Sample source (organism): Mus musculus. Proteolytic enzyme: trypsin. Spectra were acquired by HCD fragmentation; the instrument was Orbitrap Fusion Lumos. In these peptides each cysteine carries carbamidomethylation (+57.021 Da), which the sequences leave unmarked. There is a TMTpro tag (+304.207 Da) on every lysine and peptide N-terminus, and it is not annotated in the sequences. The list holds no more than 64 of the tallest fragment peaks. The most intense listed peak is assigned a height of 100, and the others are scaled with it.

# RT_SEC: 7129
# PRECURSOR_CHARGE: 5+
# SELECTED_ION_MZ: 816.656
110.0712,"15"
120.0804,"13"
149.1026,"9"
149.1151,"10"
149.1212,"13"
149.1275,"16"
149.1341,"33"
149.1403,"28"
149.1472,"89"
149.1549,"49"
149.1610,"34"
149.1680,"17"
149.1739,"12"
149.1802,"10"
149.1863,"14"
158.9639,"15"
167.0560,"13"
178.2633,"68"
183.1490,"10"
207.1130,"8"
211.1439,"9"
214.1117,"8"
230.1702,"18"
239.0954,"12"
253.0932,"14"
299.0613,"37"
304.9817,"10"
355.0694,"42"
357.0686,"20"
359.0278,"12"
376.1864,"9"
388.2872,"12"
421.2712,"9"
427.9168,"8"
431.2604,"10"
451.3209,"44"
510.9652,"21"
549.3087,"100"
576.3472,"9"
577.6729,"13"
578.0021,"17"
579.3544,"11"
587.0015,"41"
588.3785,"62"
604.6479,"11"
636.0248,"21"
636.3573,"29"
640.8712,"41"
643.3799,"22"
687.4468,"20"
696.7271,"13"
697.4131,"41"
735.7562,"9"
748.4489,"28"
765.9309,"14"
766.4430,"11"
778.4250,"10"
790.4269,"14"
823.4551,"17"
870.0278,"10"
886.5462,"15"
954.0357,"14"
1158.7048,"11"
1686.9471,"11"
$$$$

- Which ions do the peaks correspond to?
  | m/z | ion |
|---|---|
| 451.3209 | y1 |
| 588.3785 | y2 |
| 687.4468 | y3 |
| 886.5462 | y5 |
| 579.3544 | y8^2 |
| 643.3799 | y10^2 |
| 748.4489 | y12^2 |
| 576.3472 | b5^2 |
| 640.8712 | b6^2 |
| 697.4131 | b7^2 |
| 510.9652 | b8^3 |
| 823.4551 | b9^2 |
| 549.3087 | b9^3 |
| 587.0015 | b10^3 |
| 636.0248 | b11^3 |
| 376.1864 | internal-DLF |
| 110.0712 | imm H |
| 120.0804 | imm F |
| 636.3573 | b11^3 isotope |

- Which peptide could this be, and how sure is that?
    EDLGKEIHDLFLSFDDTPLGAASLAQVHK 0.99

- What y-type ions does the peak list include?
  y1, y2, y3, y5, y8, y10 and y12.

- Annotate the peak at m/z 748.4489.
  m/z 748.4489 is identified as y12^2, representing the last 12 residues (PLGAASLAQVHK), charge 2+.

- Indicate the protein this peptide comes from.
  AarF domain-containing protein kinase 1 (Adck1, Q9D0L4), residues 136 to 164.

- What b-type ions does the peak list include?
  b5, b6, b7, b8, b9, b10 and b11.